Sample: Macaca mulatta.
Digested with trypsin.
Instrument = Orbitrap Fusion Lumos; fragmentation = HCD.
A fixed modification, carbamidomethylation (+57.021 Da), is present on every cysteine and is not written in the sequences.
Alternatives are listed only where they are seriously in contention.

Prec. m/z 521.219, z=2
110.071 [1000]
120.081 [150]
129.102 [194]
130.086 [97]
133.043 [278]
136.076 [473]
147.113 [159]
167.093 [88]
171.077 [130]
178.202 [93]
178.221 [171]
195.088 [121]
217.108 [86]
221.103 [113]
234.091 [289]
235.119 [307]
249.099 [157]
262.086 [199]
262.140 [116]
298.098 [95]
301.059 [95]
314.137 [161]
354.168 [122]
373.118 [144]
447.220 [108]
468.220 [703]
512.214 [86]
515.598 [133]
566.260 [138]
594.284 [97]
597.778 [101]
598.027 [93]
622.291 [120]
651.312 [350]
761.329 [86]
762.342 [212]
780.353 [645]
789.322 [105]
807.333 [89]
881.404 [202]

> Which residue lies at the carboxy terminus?
That is lysine (K).

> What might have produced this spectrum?
1. CTEGFNADK - confident

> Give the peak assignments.
120.081 = immonium F, 129.102 = y1-H2O, 130.086 = y1-NH3, 133.043 = a1, 147.113 = y1, 234.091 = a2, 262.086 = b2, 262.140 = y2, 373.118 = b3-H2O, 447.220 = y4, 512.214 = precursor-H2O++, 594.284 = y5, 651.312 = y6, 762.342 = y7-H2O, 780.353 = y7, 881.404 = y8

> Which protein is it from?
Vitronectin (EGK_08321, G7NGJ1), residues 28 to 36.

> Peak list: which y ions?
y1, y2, y4, y5, y6, y7 and y8.

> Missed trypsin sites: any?
No missed sites.

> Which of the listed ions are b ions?
b2.